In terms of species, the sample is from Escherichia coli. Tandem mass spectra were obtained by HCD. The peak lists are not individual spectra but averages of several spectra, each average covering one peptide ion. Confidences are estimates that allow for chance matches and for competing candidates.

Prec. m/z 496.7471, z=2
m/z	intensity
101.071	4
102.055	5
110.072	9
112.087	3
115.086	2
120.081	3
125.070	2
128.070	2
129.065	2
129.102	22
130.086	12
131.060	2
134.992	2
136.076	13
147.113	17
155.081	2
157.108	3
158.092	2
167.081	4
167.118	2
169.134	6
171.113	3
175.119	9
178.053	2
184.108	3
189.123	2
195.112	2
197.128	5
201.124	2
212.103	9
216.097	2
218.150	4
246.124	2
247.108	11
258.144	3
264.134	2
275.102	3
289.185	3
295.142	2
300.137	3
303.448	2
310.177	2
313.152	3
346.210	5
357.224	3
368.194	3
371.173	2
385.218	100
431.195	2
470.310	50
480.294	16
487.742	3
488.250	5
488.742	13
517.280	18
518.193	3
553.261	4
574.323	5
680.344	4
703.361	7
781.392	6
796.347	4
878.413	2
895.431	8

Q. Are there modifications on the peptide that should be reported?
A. None.

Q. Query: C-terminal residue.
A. Residue: lysine (K).

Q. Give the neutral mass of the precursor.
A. 991.480 Da, obtained as 2 × (m/z − 1.00728).

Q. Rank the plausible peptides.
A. PNTYPMAAK
ID confidence: 0.99

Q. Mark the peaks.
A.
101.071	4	n/a
102.055	5	n/a
110.072	9	n/a
112.087	3	n/a
115.086	2	n/a
120.081	3	n/a
125.070	2	n/a
128.070	2	n/a
129.065	2	n/a
129.102	22	y1-18
130.086	12	y1-17
131.060	2	n/a
134.992	2	n/a
136.076	13	Imm-Y
147.113	17	y1
155.081	2	n/a
157.108	3	n/a
158.092	2	n/a
167.081	4	n/a
167.118	2	n/a
169.134	6	n/a
171.113	3	n/a
175.119	9	n/a
178.053	2	n/a
184.108	3	a2
189.123	2	n/a
195.112	2	n/a
197.128	5	n/a
201.124	2	y2-17
212.103	9	b2
216.097	2	n/a
218.150	4	y2
246.124	2	n/a
247.108	11	n/a
258.144	3	n/a
264.134	2	n/a
275.102	3	n/a
289.185	3	y3
295.142	2	b3-18
300.137	3	internal-PMA
303.448	2	n/a
310.177	2	n/a
313.152	3	b3
346.210	5	n/a
357.224	3	n/a
368.194	3	n/a
371.173	2	internal-PMAA
385.218	100	n/a
431.195	2	n/a
470.310	50	n/a
480.294	16	n/a
487.742	3	precursor-18^2+
488.250	5	n/a
488.742	13	n/a
517.280	18	y5
518.193	3	n/a
553.261	4	n/a
574.323	5	n/a
680.344	4	y6
703.361	7	n/a
781.392	6	y7
796.347	4	n/a
878.413	2	y8-17
895.431	8	y8

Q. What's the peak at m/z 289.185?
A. m/z 289.185, ion y3, the last 3 residues (AAK), charge 1+.

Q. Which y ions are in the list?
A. y1, y2, y3, y5, y6, y7 and y8.

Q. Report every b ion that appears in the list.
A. b2 and b3.